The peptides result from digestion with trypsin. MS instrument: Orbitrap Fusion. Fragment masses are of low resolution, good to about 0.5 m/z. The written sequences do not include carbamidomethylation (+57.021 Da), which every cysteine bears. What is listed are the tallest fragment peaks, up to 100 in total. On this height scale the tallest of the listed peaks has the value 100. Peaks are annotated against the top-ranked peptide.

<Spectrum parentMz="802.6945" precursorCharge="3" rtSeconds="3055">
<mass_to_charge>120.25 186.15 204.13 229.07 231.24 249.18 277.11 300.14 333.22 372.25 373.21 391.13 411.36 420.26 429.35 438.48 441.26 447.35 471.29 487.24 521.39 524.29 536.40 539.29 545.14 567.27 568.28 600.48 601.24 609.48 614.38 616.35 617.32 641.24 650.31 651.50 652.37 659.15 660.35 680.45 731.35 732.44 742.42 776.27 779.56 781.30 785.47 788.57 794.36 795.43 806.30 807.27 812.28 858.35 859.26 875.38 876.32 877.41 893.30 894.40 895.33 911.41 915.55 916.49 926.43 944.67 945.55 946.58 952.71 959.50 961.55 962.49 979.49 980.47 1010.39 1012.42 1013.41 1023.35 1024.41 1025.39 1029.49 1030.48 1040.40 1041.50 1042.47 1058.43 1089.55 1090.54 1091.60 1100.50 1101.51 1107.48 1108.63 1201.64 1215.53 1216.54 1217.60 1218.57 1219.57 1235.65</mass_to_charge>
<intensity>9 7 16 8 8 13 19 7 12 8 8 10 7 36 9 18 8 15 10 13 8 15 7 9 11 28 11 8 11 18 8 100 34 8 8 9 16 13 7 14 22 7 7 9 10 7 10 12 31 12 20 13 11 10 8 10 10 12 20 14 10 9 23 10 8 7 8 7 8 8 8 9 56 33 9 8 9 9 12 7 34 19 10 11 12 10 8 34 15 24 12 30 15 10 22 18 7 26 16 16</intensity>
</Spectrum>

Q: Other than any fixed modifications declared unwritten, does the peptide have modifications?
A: Yes. To report: oxidation on M3.

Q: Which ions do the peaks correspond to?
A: 979.49 [y9+]; 420.26 [y4+]; 1090.54 [y10-NH3+]; 980.47 [y9+ M+1]; 794.36 [y7+]; 1107.48 [y10+]; 567.27 [y5+]; 1218.57 [y11-NH3+]; 893.30 [b8-H2O+]; 806.30 [b7-H2O+]; 204.13 [y2+]; 1219.57 [y11-NH3+ M+1]; 1235.65 [y11+]; 1091.60 [y10-NH3+ M+1]; 1108.63 [y10+ M+1]; 680.45 [y6+]; 894.40 [b8-H2O+ M+1]; 333.22 [y3+]; 795.43 [y7+ M+1]; 545.14 [b5-H2O+]; 568.28 [y5+ M+1]; 1058.43 [b9+]; 1040.40 [b9-H2O+]; 391.13 [b3+]; 911.41 [b8+ or b16-H2O++]; 962.49 [y9-NH3+]; 650.31 [b11++]; 186.15 [y2-H2O+]

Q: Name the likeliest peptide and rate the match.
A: ENM[Oxidation]GDNFSFLQQGQNLFSEGK
How sure: 0.99

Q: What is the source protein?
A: 16S rRNA processing protein RimM family (C24_LOCUS24707, A0A5S9YCN4), residues 380 to 400 (shared; other genes: 3).

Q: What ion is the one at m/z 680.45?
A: The peak at m/z 680.45 comes from y6+, that is, the last 6 residues (LFSEGK), charge 1+.

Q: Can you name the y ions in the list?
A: y2, y3, y4, y5, y6, y7, y9, y10 and y11.